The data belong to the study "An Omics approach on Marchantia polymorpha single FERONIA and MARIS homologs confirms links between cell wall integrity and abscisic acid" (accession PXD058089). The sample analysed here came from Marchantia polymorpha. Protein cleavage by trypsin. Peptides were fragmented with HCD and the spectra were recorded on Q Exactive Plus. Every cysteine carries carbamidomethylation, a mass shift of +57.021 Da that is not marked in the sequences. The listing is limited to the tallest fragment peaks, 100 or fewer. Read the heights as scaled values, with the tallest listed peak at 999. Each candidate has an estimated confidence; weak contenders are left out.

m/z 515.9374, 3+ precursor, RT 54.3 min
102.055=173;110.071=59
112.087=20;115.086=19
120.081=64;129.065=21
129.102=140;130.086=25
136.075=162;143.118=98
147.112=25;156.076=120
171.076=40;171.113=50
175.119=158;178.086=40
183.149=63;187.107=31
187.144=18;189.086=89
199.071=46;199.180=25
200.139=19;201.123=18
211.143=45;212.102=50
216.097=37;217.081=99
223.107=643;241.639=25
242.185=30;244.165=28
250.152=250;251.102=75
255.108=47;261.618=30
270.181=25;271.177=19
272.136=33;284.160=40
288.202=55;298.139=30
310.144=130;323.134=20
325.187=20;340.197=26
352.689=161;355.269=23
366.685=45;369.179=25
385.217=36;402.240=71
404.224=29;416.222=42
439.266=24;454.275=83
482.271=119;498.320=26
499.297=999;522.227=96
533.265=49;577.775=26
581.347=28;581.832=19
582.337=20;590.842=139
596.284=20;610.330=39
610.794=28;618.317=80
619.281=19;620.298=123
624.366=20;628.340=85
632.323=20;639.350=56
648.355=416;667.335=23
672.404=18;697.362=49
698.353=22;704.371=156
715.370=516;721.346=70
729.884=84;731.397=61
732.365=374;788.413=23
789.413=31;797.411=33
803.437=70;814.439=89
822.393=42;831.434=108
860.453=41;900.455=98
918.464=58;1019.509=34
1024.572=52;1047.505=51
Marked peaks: 175.119 (y(1) +R), 288.202 (y(2) +L), 402.240 (y(3) +N), 499.297 (y(4) +P), 250.152 (y(4)++), 628.340 (y(5) +E), 715.370 (y(6) +S), 814.439 (y(7) +V), 1024.572 (y(9) +PI), 590.842 (y(10)++ +R), 648.355 (y(11)++ +D), 729.884 (y(12)++ +Y), 251.102 (b(2) +SY), 522.227 (b(4) +DR), 261.618 (b(4)++), 619.281 (b(5) +P), 310.144 (b(5)++), 732.365 (b(6) +I), 366.685 (b(6)++), 831.434 (b(7) +V), 416.222 (b(7)++), 918.464 (b(8) +S), 1047.505 (b(9) +E), 271.177 (y(2)-NH3), 385.217 (y(3)-NH3), 482.271 (y(4)-NH3), 241.639 (y(4)-NH3++), 610.330 (y(5)-H2O), 697.362 (y(6)-H2O), 797.411 (y(7)-NH3), 581.832 (y(10)-H2O++), 639.350 (y(11)-H2O++), 900.455 (b(8)-H2O), 223.107 (a(2)), 704.371 (a(6)), 803.437 (a(7)), 1019.509 (a(9)), 183.149 (int. PI-CO), 187.107 (int. VS), 189.086 (int. SE-CO), 199.071 (int. SE-H2O), 211.143 (int. PI), 212.102 (int. PN), 217.081 (int. SE), 272.136 (int. DR), 325.187 (int. PNL), 102.055 (imm. E), 112.087 (imm. R-NH3), 136.075 (imm. Y), 582.337 (y(10)-H2O++ M+1)
Leading candidate: SYDRPIVSEPNLR
How sure: near certain, 99%
Mods: none
Molecular formula: C67H108N20O22
Calculated mass: 1544.7947 Da
Matched intensity: 74%
Backbone bonds with an ion: 12 of 12
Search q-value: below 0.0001
Residues whose order the peaks leave open: none